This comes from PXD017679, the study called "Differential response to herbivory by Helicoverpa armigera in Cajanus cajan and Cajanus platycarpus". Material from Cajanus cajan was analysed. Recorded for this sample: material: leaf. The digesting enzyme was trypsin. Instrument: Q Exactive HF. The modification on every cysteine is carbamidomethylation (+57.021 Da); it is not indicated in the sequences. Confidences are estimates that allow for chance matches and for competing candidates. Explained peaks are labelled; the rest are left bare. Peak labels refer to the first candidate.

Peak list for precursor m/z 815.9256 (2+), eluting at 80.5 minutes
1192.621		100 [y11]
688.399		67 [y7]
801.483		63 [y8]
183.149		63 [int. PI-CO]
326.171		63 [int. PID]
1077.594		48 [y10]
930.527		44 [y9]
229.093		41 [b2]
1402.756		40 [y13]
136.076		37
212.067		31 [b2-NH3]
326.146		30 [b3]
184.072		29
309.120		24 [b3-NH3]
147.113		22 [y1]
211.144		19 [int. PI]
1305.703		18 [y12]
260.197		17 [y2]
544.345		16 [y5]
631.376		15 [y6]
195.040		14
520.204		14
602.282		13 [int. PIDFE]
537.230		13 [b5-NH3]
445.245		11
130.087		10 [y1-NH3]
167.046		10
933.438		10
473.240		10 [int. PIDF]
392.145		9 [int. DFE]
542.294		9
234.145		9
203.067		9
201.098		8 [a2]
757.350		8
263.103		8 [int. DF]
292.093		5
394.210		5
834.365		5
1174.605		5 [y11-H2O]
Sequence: NNPIDFELGSGQVIK (prob. 0.99)
Molecular formula: C72H115N19O24
Calculated mass: 1629.8362 Da
Precursor mass error: +0.3 ppm
Share of listed intensity explained: 82%
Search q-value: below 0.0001
From protein: peptidylprolyl isomerase (KK1_022939, A0A151T0F5)
Protein positions: 52-66
Species: Cajanus cajan
Observed mass: 1629.837 Da
Residues the ladder does not order: G11-V13